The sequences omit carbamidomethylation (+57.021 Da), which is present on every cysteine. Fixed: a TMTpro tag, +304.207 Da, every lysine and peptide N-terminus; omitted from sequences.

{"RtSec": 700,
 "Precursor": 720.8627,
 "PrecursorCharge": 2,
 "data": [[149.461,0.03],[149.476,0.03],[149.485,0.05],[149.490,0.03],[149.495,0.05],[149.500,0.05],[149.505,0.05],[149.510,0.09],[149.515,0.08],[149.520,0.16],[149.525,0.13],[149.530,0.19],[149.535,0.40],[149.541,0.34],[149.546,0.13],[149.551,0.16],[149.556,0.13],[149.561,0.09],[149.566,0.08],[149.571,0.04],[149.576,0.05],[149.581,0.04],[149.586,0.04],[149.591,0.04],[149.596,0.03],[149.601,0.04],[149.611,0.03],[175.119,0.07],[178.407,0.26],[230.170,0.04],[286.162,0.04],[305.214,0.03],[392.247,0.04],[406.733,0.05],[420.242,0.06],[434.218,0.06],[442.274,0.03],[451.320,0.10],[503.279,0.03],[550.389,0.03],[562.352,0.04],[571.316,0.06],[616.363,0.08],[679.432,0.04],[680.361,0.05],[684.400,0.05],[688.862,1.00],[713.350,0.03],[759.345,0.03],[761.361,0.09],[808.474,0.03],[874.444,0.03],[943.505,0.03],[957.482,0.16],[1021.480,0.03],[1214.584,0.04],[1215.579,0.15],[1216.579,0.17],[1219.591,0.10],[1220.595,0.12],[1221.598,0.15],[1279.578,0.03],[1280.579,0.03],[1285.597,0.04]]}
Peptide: DM(ox)IPTEMQR
Est. probability: 0.90
Runners-up: none
Calculated monoisotopic mass: 1439.7073 Da | Explained intensity: 29% | Bond coverage: 5 of 8 | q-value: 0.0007 | Protein's organism: Homo sapiens | Neutral mass: 1439.711 Da | Residues the ladder does not order: P4-E6, M7-Q8
Labelled peaks:
m/z 175.119: y1
m/z 305.214: tag ion
m/z 392.247: a1
m/z 420.242: b1
m/z 434.218: y3
m/z 503.279: b2-CH4SO
m/z 616.363: b3-CH4SO
m/z 680.361: b3
m/z 688.862: p-CH4SO++
m/z 761.361: y6
m/z 874.444: y7
m/z 943.505: b6-CH4SO
m/z 957.482: y8-CH4SO
m/z 1021.480: y8

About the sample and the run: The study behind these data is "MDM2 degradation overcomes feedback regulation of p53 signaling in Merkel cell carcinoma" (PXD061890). The sample was sourced from Homo sapiens. The proteins underwent trypsin digestion. Run on Orbitrap Fusion Lumos, fragmented with HCD.